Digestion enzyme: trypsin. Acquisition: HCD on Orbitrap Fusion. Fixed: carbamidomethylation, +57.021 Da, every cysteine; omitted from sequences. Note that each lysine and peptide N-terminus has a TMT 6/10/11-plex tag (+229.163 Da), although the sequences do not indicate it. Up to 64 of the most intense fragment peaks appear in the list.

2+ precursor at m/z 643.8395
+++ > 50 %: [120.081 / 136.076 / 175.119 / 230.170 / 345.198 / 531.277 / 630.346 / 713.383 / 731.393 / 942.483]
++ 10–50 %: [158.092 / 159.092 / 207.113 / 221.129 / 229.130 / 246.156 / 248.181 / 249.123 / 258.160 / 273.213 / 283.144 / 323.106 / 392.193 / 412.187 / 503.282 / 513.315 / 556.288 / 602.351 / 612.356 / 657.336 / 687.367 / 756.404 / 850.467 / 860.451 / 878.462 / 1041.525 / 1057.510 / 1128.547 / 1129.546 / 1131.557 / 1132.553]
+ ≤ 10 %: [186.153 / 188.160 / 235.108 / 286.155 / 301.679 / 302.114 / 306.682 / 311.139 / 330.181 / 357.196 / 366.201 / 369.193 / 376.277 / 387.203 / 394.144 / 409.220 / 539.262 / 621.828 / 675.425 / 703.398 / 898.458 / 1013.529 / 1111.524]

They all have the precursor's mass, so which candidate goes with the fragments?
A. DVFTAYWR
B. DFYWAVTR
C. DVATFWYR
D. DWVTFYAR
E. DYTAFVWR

Result: D, DWVTFYAR. The b and y ions that match come to 3 for A, 3 for B, 3 for C, 13 for D and 3 for E.

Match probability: 0.99
Assignments: 120.08 immonium F, 136.08 immonium Y, 158.09 y1-NH3, 159.09 immonium W, 175.12 y1, 207.11 internal YA-CO, 221.13 internal TF-CO, 229.13 y2-NH3, 230.17 intact tag, 235.11 internal YA, 246.16 y2, 249.12 internal TF, 258.16 internal WV-CO, 283.14 internal FY-CO, 286.16 internal WV, 311.14 internal FY, 345.20 b1, 369.19 internal WVT-H2O, 387.20 internal WVT, 392.19 y3-NH3, 409.22 y3, 412.19 internal TFY, 503.28 a2, 531.28 b2, 539.26 y4-NH3, 556.29 y4, 602.35 a3, 630.35 b3, 657.34 y5, 703.40 a4, 713.38 b4-H2O, 731.39 b4, 756.40 y6, 850.47 a5, 860.45 b5-H2O, 878.46 b5, 942.48 y7, 1013.53 a6, 1041.53 b6